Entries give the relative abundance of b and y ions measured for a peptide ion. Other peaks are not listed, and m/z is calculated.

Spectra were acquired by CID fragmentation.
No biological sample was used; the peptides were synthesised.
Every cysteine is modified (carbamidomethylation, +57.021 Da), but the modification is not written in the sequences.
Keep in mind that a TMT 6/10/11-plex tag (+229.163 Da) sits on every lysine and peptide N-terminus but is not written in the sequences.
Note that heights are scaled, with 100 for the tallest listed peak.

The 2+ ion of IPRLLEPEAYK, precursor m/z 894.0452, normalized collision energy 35
<pre>
343.254,17 b1
376.276,33 y1
476.313,2 b6++
539.339,15 y2
589.361,6 b8++
596.408,8 b3
610.376,40 y3
624.879,3 b9++
706.411,9 b10++
709.492,5 b4
722.922,44 y10++
739.419,6 y4
822.576,15 b5
836.472,100 y5
951.619,68 b6
965.514,7 y6
1048.672,1 b7
1078.598,7 y7
1177.714,27 b8
1191.682,9 y8
1248.751,7 b9
1411.815,13 b10
1444.836,17 y10
</pre>

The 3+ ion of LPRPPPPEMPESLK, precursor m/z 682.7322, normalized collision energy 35
<pre>
298.708,2 b3++
343.254,20 b1
347.234,1 b4++
376.276,30 y1
395.760,2 b5++
401.747,10 y5++
440.307,1 b2
444.287,8 b6++
467.267,3 y6++
489.360,10 y2
492.813,2 b7++
531.789,3 y7++
557.335,55 b8++
576.392,27 y3
580.315,6 y8++
596.408,9 b3
622.855,25 b9++
628.842,17 y9++
671.381,8 b10++
693.461,2 b4
705.434,15 y4
725.894,11 y11++
735.902,12 b11++
779.418,12 b12++
790.514,3 b5
802.487,52 y5
803.945,19 y12++
835.961,8 b13++
852.471,100 y13++
887.566,1 b6
933.528,16 y6
1062.570,2 y7
1113.662,11 b8
1159.623,6 y8
1244.702,12 b9
1256.676,3 y9
1450.781,4 y11
1470.798,1 b11
</pre>

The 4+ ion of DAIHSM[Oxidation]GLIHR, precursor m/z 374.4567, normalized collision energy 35
<pre>
156.593,8 y2++
175.119,17 y1
213.135,8 y3++
248.139,2 y6+++
298.187,2 y5++
312.178,47 y2
322.836,19 y8+++
333.692,13 b4++
345.197,11 b1
360.531,9 y9+++
377.208,2 b5++
384.210,8 y10+++
415.221,13 y7++
416.234,17 b2
425.262,42 y3
440.903,4 b10+++
450.726,8 b6++
479.237,100 b7++
483.751,11 y8++
529.318,17 b3
535.779,26 b8++
592.321,9 b9++
595.367,4 y5
</pre>

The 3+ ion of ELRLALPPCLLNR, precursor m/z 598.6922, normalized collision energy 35
<pre>
175.119,9 y1
258.169,3 y4++
289.162,5 y2
314.703,63 b3++
338.184,3 y5++
359.213,27 b1
371.245,10 b4++
386.710,23 y6++
402.246,9 y3
406.763,49 b5++
435.237,73 y7++
463.305,56 b6++
472.297,11 b2
491.779,5 y8++
511.832,41 b7++
515.330,19 y4
527.297,13 y9++
560.358,14 b8++
583.839,48 y10++
628.398,4 b3
640.373,54 b9++
661.890,6 y11++
675.361,16 y5
696.915,48 b10++
718.432,100 y12++
741.482,4 b4
753.457,43 b11++
772.413,49 y6
810.479,58 b12++
812.519,13 b5
869.466,86 y7
925.603,30 b6
982.550,8 y8
1022.656,10 b7
1053.587,8 y9
1166.671,8 y10
1279.739,1 b9
</pre>

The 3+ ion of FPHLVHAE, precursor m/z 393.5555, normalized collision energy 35
<pre>
148.060,15 y1
219.098,28 y2
284.658,10 y5++
306.179,56 b3++
353.188,2 y6++
356.156,20 y3
362.721,18 b4++
377.239,21 b1
401.714,2 y7++
412.255,14 b5++
455.225,23 y4
474.291,26 b2
480.784,100 b6++
516.303,32 b7++
568.309,44 y5
611.350,10 b3
705.368,2 y6
724.434,5 b4
823.503,18 b5
</pre>